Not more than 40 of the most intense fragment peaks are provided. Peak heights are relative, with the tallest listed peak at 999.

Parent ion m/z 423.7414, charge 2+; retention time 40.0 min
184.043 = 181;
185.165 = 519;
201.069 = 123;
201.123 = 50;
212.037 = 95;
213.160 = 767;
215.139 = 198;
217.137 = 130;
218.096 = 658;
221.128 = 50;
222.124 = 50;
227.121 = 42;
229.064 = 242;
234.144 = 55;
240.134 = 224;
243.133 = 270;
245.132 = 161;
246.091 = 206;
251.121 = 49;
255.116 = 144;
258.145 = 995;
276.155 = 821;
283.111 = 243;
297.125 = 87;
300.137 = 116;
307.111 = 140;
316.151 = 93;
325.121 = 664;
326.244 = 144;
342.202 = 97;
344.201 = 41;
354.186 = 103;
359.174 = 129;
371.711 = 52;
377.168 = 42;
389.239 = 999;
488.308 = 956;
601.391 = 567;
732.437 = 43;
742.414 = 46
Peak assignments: 276.155 [y2]; 389.239 [y3]; 488.308 [y4]; 601.391 [y5]; 732.437 [y6]; 246.091 [b2]; 359.174 [b3]; 258.145 [y2-H2O]; 229.064 [b2-NH3]; 218.096 [a2]; 185.165 [internal-LV-CO]; 213.160 [internal-LV]; 215.139 [internal-LE-CO]; 217.137 [internal-ML-CO]; 243.133 [internal-LE]; 245.132 [internal-ML]; 326.244 [internal-LVL]; 342.202 [internal-VLE]; 344.201 [internal-MLV]
Putative peptide: NMLVLEK
Certainty: 99%
Competing matches: -
Modifications: none; Calculated mass: 845.4681 Da; Precursor mass error: +0.2 ppm; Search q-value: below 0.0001; Neutral mass: 845.468 Da

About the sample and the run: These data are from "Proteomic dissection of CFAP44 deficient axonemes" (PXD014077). Species sampled: Leishmania mexicana MHOM/GT/2001/U1103. The enzyme used for digestion was trypsin. For these measurements the instrument was Q Exactive and fragmentation was done by HCD.